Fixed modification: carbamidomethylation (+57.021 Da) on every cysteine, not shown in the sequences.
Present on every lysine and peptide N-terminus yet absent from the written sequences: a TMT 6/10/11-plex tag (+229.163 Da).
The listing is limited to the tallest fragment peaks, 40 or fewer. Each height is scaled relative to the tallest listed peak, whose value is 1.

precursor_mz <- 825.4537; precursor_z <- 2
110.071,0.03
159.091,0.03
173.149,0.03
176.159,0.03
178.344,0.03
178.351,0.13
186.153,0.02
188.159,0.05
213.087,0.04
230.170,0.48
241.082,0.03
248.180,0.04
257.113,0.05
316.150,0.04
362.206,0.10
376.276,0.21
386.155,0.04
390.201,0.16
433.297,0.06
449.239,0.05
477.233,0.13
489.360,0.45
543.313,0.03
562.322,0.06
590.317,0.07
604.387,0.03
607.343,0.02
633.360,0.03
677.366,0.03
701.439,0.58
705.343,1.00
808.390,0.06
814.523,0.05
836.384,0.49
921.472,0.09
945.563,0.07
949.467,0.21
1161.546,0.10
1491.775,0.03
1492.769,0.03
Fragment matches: 213.087 internal PD, 230.170 tag ion, 316.150 internal SLD, 362.206 a1+, 376.276 y1+, 390.201 b1+, 449.239 a2+, 477.233 b2+, 489.360 y2+, 562.322 a3+, 590.317 b3+, 604.387 y3+, 701.439 y4+, 705.343 b4+, 808.390 a5+, 814.523 y5+, 836.384 b5+, 921.472 a6+, 945.563 y6+, 949.467 b6+, 1161.546 b8+
Proposed peptide: CSLDMIPDLK
Est. probability: 99%
Calculated monoisotopic mass: 1648.8934 Da; Mass error: -0.3 ppm; Bonds covered: 9 of 9; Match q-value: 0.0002; Source protein: Myoferlin (Myof, Q69ZN7); Organism: Mus musculus; Measured neutral mass: 1648.893 Da

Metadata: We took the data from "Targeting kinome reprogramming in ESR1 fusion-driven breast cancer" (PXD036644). The study covers Homo sapiens and Mus musculus. Sample details: material: patient-derived xenograft tumor; clinical group: ER-positive breast cancer; fraction: 05. Proteins were digested with trypsin. Fragment spectra were generated by HCD and measured on LTQ Orbitrap.